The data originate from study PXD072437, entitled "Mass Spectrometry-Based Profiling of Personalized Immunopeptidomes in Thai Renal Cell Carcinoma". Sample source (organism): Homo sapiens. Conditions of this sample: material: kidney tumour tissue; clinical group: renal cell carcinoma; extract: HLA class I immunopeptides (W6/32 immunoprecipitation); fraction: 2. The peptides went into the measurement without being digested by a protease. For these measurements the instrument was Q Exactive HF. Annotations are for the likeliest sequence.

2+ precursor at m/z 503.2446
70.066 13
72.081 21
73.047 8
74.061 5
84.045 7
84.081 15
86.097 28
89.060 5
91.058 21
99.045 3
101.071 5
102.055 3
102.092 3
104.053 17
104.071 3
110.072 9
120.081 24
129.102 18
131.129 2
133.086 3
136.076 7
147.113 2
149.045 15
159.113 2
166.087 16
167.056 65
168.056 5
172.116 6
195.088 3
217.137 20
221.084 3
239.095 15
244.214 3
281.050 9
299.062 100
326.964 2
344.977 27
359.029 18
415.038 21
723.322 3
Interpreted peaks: 166.087 -> y1, 723.322 -> b7-H2O, 217.137 -> a2, 72.081 -> V immonium, 84.045 -> Q-NH3 immonium, 86.097 -> L/I immonium, 101.071 -> Q immonium, 104.053 -> M immonium, 110.072 -> H immonium, 120.081 -> F immonium
Proposed peptide: MLQGHSSVF, 0.60